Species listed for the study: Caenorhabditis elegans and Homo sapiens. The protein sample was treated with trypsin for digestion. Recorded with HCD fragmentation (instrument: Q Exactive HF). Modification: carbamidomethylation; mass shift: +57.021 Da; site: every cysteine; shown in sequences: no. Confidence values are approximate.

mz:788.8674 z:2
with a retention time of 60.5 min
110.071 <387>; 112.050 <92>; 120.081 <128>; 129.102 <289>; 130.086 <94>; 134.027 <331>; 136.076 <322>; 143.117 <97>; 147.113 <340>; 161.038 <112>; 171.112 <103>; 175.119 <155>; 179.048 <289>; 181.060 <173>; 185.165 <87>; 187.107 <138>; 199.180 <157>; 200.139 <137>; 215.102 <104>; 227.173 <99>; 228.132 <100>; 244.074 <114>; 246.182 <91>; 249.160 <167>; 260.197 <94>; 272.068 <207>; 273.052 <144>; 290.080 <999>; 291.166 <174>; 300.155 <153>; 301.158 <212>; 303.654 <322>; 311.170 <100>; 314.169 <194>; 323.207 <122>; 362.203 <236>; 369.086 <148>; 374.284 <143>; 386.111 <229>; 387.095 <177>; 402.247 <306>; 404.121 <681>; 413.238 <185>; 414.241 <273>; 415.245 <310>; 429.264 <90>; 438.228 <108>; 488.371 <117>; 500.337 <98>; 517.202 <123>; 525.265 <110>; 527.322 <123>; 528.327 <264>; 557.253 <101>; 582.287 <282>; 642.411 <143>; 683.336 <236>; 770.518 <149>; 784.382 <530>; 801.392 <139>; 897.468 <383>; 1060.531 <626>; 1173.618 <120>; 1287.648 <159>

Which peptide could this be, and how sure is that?
- CQ[+0.9840]NIYLTTGYAGSK, 99%

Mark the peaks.
129.102 y1-H2O, 130.086 y1-NH3, 136.076 immonium Y, 147.113 y1, 200.139 internal-NI-CO, 228.132 internal-NI, 272.068 b2-H2O, 273.052 b2-NH3, 290.080 b2, 291.166 y3, 362.203 y4, 386.111 b3-H2O, 387.095 b3-NH3, 404.121 b3, 517.202 b4, 525.265 y5, 582.287 y6, 683.336 y7, 784.382 y8, 897.468 y9, 1060.531 y10, 1173.618 y11, 1287.648 y12